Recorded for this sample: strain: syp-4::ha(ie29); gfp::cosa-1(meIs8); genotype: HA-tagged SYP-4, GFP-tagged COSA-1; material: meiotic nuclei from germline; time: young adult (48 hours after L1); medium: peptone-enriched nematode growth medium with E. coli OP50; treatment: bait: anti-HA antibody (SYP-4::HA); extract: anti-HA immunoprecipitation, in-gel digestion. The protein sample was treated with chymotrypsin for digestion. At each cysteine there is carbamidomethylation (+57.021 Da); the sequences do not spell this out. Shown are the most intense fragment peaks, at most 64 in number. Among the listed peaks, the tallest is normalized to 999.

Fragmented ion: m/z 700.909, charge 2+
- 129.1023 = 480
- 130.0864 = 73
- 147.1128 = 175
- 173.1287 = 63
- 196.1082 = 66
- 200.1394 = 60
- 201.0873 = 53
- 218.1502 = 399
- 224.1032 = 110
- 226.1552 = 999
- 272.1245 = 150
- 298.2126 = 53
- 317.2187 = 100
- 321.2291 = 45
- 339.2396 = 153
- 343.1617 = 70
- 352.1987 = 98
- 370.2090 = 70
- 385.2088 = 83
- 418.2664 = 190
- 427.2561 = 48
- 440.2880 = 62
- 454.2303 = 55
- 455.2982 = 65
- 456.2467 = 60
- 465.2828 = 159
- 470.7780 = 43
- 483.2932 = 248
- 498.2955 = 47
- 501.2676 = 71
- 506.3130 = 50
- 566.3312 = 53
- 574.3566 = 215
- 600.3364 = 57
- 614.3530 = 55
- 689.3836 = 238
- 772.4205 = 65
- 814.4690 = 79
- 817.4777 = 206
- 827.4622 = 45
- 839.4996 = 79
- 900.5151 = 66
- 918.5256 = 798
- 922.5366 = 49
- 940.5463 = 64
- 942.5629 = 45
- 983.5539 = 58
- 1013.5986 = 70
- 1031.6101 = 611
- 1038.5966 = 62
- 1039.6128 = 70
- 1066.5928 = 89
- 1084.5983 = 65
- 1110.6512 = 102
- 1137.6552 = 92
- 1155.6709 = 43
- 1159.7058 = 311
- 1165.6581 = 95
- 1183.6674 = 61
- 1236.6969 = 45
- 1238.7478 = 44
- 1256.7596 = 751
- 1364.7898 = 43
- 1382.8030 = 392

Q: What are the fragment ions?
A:
| m/z | ion |
|---|---|
| 129.1023 | y1-18 |
| 130.0864 | y1-17 |
| 147.1128 | y1 |
| 200.1394 | y2-18 |
| 218.1502 | y2 |
| 224.1032 | b3-18 |
| 226.1552 | int. PK |
| 272.1245 | int. DGV |
| 317.2187 | y3 |
| 339.2396 | int. PKI |
| 352.1987 | b4-18 |
| 370.2090 | b4 |
| 418.2664 | y4 |
| 440.2880 | int. PKIT |
| 455.2982 | a5 |
| 465.2828 | b5-18 |
| 483.2932 | b5 |
| 566.3312 | b6-18 |
| 574.3566 | y6 |
| 689.3836 | y7 |
| 817.4777 | y8 |
| 827.4622 | b8 |
| 900.5151 | y9-18 |
| 918.5256 | y9 |
| 983.5539 | b10 |
| 1013.5986 | y10-18 |
| 1031.6101 | y10 |
| 1066.5928 | b11-18 |
| 1084.5983 | b11 |
| 1155.6709 | a12 |
| 1159.7058 | y11 |
| 1165.6581 | b12-18 |
| 1183.6674 | b12 |
| 1236.6969 | b13-18 |
| 1238.7478 | y12-18 |
| 1256.7596 | y12 |

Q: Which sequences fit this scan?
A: GSPKITKDGVTVAK
Confidence: secure, 99%